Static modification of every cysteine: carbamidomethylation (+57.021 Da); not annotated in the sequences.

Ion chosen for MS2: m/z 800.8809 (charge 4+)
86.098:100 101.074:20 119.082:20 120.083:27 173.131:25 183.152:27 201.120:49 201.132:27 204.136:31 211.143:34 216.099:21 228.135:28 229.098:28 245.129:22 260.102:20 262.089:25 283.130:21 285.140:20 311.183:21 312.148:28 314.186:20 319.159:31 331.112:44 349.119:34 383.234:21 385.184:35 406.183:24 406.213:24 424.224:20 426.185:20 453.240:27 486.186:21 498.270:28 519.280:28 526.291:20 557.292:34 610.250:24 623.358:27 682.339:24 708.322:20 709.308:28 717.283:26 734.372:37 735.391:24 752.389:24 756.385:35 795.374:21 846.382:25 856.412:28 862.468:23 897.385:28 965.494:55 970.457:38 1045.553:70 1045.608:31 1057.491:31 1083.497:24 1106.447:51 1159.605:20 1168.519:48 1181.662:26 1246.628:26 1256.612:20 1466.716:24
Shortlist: {"TCSLSGEQQDVSIDLTPLAQSGGSSYISDGK": "high"}
Formula: C132H214N36O54S
Theoretical neutral mass: 3199.4827 Da
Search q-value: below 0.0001
Measured neutral mass: 3199.494 Da
Fragment annotation: 86.098 is immonium L/I, 204.136 is y2, 262.089 is b2, 319.159 is y3, 331.112 is b3-H2O, 349.119 is b3, 383.234 is int TPLA, 385.184 is y7++, 519.280 is y5, 682.339 is y6, 717.283 is b7-H2O, 856.412 is y8, 970.457 is y10, 1057.491 is y11, 1106.447 is b10, 1168.519 is y12-NH3, 1466.716 is y15

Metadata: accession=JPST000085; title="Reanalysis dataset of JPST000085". The sample originates from Homo sapiens. Experimental condition: strain: 585A1 induced pluripotent stem cell line; material: cells. The digestion used trypsin. Instrument for these spectra: TripleTOF 5600.